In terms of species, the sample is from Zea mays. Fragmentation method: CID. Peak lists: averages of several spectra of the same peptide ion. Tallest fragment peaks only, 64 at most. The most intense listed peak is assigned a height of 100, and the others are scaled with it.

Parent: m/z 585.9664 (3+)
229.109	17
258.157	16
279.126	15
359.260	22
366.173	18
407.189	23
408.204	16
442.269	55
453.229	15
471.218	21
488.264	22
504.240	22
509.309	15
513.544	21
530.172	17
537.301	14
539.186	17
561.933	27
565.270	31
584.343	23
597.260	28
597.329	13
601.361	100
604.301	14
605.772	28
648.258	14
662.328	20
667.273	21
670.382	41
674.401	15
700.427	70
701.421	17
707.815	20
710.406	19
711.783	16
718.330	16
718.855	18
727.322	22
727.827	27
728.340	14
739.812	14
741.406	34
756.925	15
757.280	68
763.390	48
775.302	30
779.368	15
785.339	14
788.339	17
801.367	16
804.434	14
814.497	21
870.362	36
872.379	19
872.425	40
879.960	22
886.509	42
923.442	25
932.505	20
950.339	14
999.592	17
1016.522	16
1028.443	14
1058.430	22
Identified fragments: {"y5": 601.361, "y6": 700.427, "b7": 757.280, "y7": 886.509, "b8": 870.362, "b6": 597.260, "y5-17": 584.343, "y4": 488.264, "b3": 366.173, "y8": 999.592, "b2": 229.109, "y6 isotope": 701.421, "b13-18^2": 739.812}
Candidate: DIHSGSC[Carbamidomethyl]LWVINNLK
Certainty: 99%
Elemental formula: C77H122N22O23S
Calculated monoisotopic mass: 1754.8774 Da
Matched intensity: 30%
Cleavages seen: 8 of 14